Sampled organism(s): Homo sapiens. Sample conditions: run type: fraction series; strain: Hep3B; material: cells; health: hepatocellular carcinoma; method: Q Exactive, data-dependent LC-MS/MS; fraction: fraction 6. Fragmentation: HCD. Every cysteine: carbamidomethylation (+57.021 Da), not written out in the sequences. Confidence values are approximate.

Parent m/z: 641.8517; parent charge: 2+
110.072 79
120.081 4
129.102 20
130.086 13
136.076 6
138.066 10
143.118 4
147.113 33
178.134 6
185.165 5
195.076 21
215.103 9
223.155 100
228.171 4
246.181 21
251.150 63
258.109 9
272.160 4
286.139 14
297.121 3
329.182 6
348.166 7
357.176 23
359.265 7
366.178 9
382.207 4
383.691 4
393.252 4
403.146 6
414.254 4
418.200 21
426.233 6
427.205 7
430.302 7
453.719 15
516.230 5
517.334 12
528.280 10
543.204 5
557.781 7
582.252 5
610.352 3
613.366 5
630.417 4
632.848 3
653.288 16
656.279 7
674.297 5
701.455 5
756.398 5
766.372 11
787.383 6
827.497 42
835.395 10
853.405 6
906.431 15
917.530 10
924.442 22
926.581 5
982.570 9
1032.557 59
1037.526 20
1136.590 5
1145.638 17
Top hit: HIDSEAISALVK
Estimated confidence: near certain
Modified residues: none
Molecular formula: C56H95N15O19
Calculated monoisotopic mass: 1281.6929 Da
Bonds covered: 10 of 11
Protein: Sister chromatid cohesion protein PDS5 homolog A (PDS5A, Q29RF7)
Location: 622-633
Order taken from the database: S4-E5
Peak labels: 147.113 [y1], 246.181 [y2], 359.265 [y3], 430.302 [y4], 517.334 [y5], 630.417 [y6], 701.455 [y7], 917.530 [y9], 1032.557 [y10], 1145.638 [y11], 251.150 [b2], 366.178 [b3], 582.252 [b5], 653.288 [b6], 766.372 [b7], 383.691 [b7++], 853.405 [b8], 427.205 [b8++], 924.442 [b9], 1037.526 [b10], 1136.590 [b11], 129.102 [y1-H2O], 130.086 [y1-NH3], 228.171 [y2-H2O], 348.166 [b3-H2O], 835.395 [b8-H2O], 418.200 [b8-H2O++], 906.431 [b9-H2O], 453.719 [b9-H2O++], 223.155 [a2], 632.848 [p-H2O++], 272.160 [int. AIS], 403.146 [int. DSEA], 110.072 [immonium H]